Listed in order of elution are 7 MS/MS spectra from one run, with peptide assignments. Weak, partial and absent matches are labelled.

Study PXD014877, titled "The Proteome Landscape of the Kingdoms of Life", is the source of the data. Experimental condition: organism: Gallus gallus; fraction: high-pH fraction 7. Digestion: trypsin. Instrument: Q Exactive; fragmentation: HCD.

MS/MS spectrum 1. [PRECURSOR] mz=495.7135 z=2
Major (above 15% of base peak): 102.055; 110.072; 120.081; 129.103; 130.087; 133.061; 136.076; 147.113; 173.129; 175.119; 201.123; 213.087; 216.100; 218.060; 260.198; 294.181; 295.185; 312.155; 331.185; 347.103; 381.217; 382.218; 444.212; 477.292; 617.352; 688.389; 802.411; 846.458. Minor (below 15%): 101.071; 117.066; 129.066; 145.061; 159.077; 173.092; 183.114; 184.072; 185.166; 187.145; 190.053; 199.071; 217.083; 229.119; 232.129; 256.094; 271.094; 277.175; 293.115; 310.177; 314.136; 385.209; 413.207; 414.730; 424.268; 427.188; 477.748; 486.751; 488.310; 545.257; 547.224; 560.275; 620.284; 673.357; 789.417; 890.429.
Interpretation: GC(+57.02)EVTPDVN (0.80)
Fragment annotation:
| m/z | ion |
|---|---|
| 133.061 | y(1) |
| 347.103 | b(3) |
| 444.212 | y(4) |
| 102.055 | imm. E |
| 218.060 | b(2) |
| 545.257 | y(5) |
| 547.224 | b(5) |
| 232.129 | y(2) |
| 427.188 | y(4)-NH3 |

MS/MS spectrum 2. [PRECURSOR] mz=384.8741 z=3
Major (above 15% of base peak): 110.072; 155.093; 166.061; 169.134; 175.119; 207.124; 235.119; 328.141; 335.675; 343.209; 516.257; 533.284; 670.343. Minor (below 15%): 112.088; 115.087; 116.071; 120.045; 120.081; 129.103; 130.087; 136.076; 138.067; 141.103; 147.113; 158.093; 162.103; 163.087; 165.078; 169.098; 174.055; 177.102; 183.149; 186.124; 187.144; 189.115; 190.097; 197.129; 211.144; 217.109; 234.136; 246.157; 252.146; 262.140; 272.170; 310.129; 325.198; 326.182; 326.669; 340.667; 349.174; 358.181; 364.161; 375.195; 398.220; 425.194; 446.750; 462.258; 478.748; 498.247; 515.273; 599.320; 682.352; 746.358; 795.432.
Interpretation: PVPIM(+15.99)HLSDK (0.85)
Share of listed intensity explained: 14% | Source protein: Serpin family B member 2 (SERPINB2, A0A8V0YC35) | Species: Gallus gallus
Fragment annotation:
| m/z | ion |
|---|---|
| 110.072 | imm. H |
| 169.134 | a(2) |
| 147.113 | y(1) |
| 129.103 | y(1)-H2O |
| 478.748 | y(8)²⁺ |
| 130.087 | y(1)-NH3 |
| 197.129 | b(2) |
| 682.352 | y(6)-CH4SO |
| 446.750 | y(8)-CH4SO²⁺ |
| 746.358 | y(6) |
| 599.320 | y(5) |
| 349.174 | y(3) |
| 262.140 | y(2) |
| 462.258 | y(4) |

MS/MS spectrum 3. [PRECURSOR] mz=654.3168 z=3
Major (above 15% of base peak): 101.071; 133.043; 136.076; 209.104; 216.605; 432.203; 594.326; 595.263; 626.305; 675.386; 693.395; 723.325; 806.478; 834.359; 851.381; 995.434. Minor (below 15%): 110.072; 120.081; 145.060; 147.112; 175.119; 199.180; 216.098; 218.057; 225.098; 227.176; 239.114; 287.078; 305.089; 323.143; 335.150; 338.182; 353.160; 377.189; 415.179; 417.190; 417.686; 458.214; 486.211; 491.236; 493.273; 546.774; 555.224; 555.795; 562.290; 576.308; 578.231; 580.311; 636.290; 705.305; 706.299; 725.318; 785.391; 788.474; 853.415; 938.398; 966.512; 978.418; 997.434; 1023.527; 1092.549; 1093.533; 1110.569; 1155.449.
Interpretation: ILEHTVLC(+57.02)GSQQYPC(+57.02)R (0.99)
Share of listed intensity explained: 77% | Source protein: Presequence protease, mitochondrial (PITRM1, A0A8V0XRX1) | Species: Gallus gallus
Fragment annotation:
| m/z | ion |
|---|---|
| 432.203 | y(3) |
| 595.263 | y(4) |
| 723.325 | y(5) |
| 693.395 | b(6) |
| 806.478 | b(7) |
| 851.381 | y(6) |
| 133.043 | imm. C(cam) |
| 136.076 | imm. Y |
| 101.071 | imm. Q |
| 216.605 | y(3)²⁺ |
| 995.434 | y(8) |
| 675.386 | b(6)-H2O |
| 594.326 | b(5) |
| 834.359 | y(6)-NH3 |
| 110.072 | imm. H |
| 175.119 | y(1) |
| 415.179 | y(3)-NH3 |
| 966.512 | b(8) |
| 706.299 | y(5)-NH3 |
| 335.150 | y(2) |
| 1023.527 | b(9) |
| 199.180 | a(2) |
| 1092.549 | b(10)-H2O |
| 338.182 | int(HTV) |
| 216.098 | int(SQ) |
| 239.114 | int(HT) |
| 978.418 | y(8)-NH3 |
| 788.474 | b(7)-H2O |
| 555.795 | b(10)²⁺ |
| 1110.569 | b(10) |
| 938.398 | y(7) |
| 227.176 | b(2) |
| 145.060 | int(GS) |
| 576.308 | b(5)-H2O |
| 578.231 | y(9)²⁺ |
| 493.273 | b(4) |
| 1155.449 | y(9) |
| 546.774 | b(10)-H2O²⁺ |
| 218.057 | int(C(+57.02)G) |
| 417.686 | y(6)-NH3²⁺ |

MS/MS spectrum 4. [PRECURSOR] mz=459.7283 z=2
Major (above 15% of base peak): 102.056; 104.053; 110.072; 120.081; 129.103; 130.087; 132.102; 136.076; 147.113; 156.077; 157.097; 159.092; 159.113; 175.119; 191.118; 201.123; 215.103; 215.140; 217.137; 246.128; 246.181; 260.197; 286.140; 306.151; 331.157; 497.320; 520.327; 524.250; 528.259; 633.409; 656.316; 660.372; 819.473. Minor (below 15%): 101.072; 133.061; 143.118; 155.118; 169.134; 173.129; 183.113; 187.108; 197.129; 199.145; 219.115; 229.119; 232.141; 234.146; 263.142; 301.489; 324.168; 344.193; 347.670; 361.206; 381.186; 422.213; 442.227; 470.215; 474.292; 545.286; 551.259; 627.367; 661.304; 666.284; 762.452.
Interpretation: SVHGFQML (0.80)
Fragment annotation:
| m/z | ion |
|---|---|
| 120.081 | imm. F |
| 110.072 | imm. H |
| 104.053 | imm. M |
| 656.316 | b(6) |
| 132.102 | y(1) |
| 528.259 | b(5) |
| 159.113 | a(2) |
| 101.072 | imm. Q |
| 263.142 | y(2) |
| 381.186 | b(4) |
| 187.108 | b(2) |
| 470.215 | int(HGFQ) |
| 324.168 | b(3) |

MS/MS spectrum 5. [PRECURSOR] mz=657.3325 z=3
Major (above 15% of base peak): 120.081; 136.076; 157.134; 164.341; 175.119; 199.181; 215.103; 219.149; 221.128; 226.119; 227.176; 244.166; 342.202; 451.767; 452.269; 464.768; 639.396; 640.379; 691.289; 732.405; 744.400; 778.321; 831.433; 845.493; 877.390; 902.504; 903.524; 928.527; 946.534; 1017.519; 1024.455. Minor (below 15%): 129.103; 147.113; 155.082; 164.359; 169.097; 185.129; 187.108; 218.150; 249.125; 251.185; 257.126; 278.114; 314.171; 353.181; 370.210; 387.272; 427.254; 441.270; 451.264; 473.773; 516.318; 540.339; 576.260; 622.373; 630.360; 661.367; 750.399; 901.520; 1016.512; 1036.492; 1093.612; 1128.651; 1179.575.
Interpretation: FGTK(+57.02)GLAITFVSDENDAK (0.70)
Fragment annotation:
| m/z | ion |
|---|---|
| 120.081 | imm. F |
| 778.321 | y(7) |
| 877.390 | y(8) |
| 732.405 | b(7) |
| 928.527 | b(9)-H2O |
| 1024.455 | y(9) |
| 845.493 | b(8) |
| 691.289 | y(6) |
| 464.768 | b(9)-H2O²⁺ |
| 946.534 | b(9) |
| 147.113 | y(1) |
| 576.260 | y(5) |
| 473.773 | b(9)²⁺ |
| 661.367 | b(6) |
| 129.103 | y(1)-H2O |
| 218.150 | y(2) |
| 1093.612 | b(10) |

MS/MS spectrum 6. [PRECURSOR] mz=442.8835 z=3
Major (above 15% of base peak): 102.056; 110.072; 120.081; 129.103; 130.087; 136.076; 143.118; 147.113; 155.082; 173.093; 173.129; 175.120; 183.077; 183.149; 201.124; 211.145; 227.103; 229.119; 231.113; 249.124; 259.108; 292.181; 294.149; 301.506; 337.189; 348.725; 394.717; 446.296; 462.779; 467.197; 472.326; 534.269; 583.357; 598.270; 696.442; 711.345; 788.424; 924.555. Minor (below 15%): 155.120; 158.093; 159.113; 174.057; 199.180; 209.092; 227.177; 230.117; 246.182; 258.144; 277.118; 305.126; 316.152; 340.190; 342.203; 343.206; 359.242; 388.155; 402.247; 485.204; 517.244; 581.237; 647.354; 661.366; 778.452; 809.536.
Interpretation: EFEPLLNW(+3.99)M(+15.99)K (0.90)
Share of listed intensity explained: 29%
Fragment annotation:
| m/z | ion |
|---|---|
| 147.113 | y(1) |
| 120.081 | imm. F |
| 598.270 | y(4) |
| 102.056 | a(1) |
| 129.103 | y(1)-H2O |
| 534.269 | y(4)-CH4SO |
| 130.087 | y(1)-NH3 |
| 249.124 | a(2) |
| 259.108 | b(2)-H2O |
| 294.149 | y(2) |
| 711.345 | y(5) |
| 467.197 | y(3)-NH3 |
| 277.118 | b(2) |
| 388.155 | b(3)-H2O |
| 485.204 | b(4)-H2O |
| 647.354 | y(5)-CH4SO |
| 581.237 | y(4)-NH3 |

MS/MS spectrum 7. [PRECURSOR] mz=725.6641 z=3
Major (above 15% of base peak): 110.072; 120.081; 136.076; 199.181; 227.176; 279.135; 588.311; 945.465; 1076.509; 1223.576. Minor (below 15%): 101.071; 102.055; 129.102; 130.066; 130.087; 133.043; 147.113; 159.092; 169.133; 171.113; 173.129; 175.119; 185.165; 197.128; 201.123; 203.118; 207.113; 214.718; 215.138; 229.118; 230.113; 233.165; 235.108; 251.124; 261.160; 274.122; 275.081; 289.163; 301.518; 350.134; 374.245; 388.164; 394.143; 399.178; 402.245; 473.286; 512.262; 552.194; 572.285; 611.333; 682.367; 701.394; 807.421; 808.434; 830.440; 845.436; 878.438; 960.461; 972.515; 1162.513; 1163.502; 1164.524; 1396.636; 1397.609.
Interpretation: GFHGLVAYDSDYALC(+57.02)NIPY (0.99)
Share of listed intensity explained: 36%
Fragment annotation:
| m/z | ion |
|---|---|
| 279.135 | y(2) |
| 136.076 | imm. Y |
| 120.081 | imm. F |
| 110.072 | imm. H |
| 1162.513 | b(11) |
| 388.164 | int(LC(+57.02)N) |
| 682.367 | b(7) |
| 1396.636 | b(13) |
| 611.333 | b(6) |
| 133.043 | imm. C(cam) |
| 512.262 | b(5) |
| 845.436 | b(8) |
| 960.461 | b(9) |
| 350.134 | int(AYD) |
| 399.178 | b(4) |